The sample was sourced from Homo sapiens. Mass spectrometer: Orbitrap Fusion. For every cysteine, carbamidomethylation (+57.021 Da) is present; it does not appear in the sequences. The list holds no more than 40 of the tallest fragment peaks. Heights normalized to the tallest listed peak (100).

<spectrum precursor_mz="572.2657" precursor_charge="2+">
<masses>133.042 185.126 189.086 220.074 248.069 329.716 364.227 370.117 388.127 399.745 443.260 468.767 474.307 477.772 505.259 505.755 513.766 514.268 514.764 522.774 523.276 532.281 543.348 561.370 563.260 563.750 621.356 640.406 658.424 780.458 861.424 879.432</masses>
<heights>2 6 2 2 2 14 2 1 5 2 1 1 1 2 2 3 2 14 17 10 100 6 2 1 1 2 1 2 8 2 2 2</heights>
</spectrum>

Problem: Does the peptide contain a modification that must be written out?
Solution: Yes. What should be reported: phosphorylation on S4, a heavy SILAC label on R8 and a heavy SILAC label on R9.

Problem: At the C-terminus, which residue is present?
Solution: Arginine, symbol R.

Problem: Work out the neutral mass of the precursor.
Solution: The neutral mass is 1142.517 Da, from (m/z − 1.00728) × 2.

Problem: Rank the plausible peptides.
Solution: {"CSAS[Phospho]PPLR[Label:13C(6)15N(4)]R[Label:13C(6)15N(4)]": "99%"}

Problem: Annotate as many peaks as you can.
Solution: 133.042 -> a1; 185.126 -> y1; 220.074 -> a2; 248.069 -> b2; 329.716 -> y5^2; 364.227 -> y6-H3PO4^2; 388.127 -> b4-H3PO4; 399.745 -> y7-H3PO4^2; 443.260 -> y8-H3PO4^2; 474.307 -> internal PPLR[Label:13C(6)15N(4)]; 523.276 -> precursor-H3PO4^2; 561.370 -> y4; 563.260 -> precursor-H2O^2; 563.750 -> precursor-NH3^2; 658.424 -> y5; 861.424 -> b8-H3PO4; 879.432 -> y7-NH3

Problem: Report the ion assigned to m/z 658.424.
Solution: m/z 658.424, ion y5, the last 5 residues (PPLRR), charge 1+.

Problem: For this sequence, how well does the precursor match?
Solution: Calculation gives m/z 572.2658, hence an error of -0.2 ppm.

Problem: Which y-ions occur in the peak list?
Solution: y1, y4 and y5.

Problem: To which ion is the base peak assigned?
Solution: m/z 523.276: precursor-H3PO4^2, the whole peptide after loss of phosphoric acid.